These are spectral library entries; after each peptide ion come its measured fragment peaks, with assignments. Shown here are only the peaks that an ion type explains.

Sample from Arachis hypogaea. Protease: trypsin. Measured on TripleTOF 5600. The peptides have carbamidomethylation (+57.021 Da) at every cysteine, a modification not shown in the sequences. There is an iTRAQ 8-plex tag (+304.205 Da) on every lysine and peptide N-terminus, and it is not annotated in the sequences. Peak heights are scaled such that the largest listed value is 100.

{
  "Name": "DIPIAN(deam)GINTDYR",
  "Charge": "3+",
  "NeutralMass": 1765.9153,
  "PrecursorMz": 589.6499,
  "msms": [[136.075, 23, "Y immonium"], [175.120, 14, "y1"], [183.150, 8, "internal-IP-CO"], [211.147, 5, "internal-IP"], [321.157, 6, "y2-NH3"], [338.185, 44, "y2"], [420.237, 100, "b1"], [436.181, 3, "y3-NH3"], [505.321, 6, "a2"], [533.325, 68, "b2"], [630.374, 3, "b3"], [668.309, 10, "y5"], [743.463, 3, "b4"], [838.409, 10, "y7"], [953.440, 3, "y8"], [986.562, 3, "b7"], [1024.481, 4, "y9"]]
}
Confidence in the match: 0.99